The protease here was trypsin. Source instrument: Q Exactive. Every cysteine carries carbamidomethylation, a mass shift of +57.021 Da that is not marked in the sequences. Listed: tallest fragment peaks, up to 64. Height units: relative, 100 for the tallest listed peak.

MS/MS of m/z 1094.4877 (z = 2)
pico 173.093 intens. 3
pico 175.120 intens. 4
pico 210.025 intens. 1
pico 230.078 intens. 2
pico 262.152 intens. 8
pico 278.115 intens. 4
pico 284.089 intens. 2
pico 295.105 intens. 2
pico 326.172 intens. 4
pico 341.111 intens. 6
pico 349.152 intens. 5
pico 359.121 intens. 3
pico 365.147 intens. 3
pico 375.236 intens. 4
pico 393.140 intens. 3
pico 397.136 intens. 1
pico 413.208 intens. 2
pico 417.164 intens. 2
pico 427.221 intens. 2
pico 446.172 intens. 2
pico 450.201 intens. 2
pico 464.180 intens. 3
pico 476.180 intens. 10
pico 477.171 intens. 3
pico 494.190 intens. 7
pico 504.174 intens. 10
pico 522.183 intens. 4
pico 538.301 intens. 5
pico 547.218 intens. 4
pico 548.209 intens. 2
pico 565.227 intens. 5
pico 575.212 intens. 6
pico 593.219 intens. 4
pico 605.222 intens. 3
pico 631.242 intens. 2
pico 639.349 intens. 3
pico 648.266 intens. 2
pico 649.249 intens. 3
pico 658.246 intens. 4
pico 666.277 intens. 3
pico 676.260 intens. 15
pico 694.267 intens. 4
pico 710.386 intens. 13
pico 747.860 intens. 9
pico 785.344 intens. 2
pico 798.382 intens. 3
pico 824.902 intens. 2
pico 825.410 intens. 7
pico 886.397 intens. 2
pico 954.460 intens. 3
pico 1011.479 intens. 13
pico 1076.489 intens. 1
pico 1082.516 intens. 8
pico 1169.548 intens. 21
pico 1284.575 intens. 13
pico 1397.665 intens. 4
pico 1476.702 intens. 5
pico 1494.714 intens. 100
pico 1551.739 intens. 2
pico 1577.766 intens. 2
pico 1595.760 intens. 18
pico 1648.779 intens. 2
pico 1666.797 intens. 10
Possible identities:
1. EDGGYATPLDSAGEDATYISR 0.99
Modified residues: none | Calculated mass: 2186.9604 Da | Precursor mass error: +0.2 ppm | Share of listed intensity explained: 87% | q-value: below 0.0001 | Measured neutral mass: 2186.961 Da | Residues whose order the peaks leave open: E1-G4
Fragment annotation:
173.09	int. AT
175.12	y1
230.08	int. DGG
262.15	y2
278.12	int. GGY
284.09	b3-H2O
326.17	int. PLD
341.11	b4-H2O
349.15	int. GGYA
359.12	b4
375.24	y3
393.14	int. DGGY
413.21	int. PLDS
417.16	int. EDAT
427.22	int. TPLD
494.19	a5
504.17	b5-H2O
522.18	b5
538.30	y4
565.23	a6
575.21	b6-H2O
593.22	b6
639.35	y5
666.28	a7
676.26	b7-H2O
694.27	b7
710.39	y6
747.86	y14²⁺
798.38	y15²⁺
824.90	y16-H2O²⁺
825.41	y7
886.40	b9-H2O
954.46	y8
1011.48	y9
1082.52	y10
1169.55	y11
1284.58	y12
1397.67	y13
1476.70	y14-H2O
1494.71	y14
1595.76	y15
1648.78	y16-H2O
1666.80	y16